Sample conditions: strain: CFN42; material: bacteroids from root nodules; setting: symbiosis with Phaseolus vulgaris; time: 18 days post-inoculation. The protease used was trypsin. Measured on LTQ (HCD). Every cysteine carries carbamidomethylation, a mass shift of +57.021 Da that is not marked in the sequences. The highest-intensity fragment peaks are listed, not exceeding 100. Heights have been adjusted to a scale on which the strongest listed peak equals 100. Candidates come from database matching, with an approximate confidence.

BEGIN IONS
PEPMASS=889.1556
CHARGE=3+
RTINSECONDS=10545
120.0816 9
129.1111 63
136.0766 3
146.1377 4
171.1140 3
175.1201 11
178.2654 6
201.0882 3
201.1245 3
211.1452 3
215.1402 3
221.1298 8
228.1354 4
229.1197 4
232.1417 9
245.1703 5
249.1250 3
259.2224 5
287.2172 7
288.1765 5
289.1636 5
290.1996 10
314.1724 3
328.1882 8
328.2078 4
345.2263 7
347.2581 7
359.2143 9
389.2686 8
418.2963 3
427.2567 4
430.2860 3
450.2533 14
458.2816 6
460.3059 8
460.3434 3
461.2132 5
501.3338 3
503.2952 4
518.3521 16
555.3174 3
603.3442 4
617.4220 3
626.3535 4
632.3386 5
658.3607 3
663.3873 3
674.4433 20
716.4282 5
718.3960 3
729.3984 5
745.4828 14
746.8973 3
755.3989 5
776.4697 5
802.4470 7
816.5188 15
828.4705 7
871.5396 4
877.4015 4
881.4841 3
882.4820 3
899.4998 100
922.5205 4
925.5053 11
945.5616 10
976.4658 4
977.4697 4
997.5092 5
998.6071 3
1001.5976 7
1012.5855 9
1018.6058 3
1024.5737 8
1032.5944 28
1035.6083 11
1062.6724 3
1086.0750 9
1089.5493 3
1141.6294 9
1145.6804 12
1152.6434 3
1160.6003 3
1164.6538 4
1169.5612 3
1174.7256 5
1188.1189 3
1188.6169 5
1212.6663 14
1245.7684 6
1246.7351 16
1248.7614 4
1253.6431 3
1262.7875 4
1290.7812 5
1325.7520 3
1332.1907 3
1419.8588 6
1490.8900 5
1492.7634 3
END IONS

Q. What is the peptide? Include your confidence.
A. LDVVQAEGLVQSTLAEIPGLETNIR (near certain)

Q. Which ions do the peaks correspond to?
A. 175.1201 (y1+); 503.2952 (y4+); 632.3386 (y5+); 802.4470 (y7+); 899.4998 (y8+); 450.2533 (y8++); 1012.5855 (y9+); 1141.6294 (y10+); 1212.6663 (y11+); 1325.7520 (y12+); 229.1197 (b2+); 328.1882 (b3+); 427.2567 (b4+); 555.3174 (b5+); 626.3535 (b6+); 755.3989 (b7+); 925.5053 (b9+); 1024.5737 (b10+); 1152.6434 (b11+); 881.4841 (y8-H2O+); 882.4820 (y8-NH3+); 201.1245 (a2+); 314.1724 (int. DVV)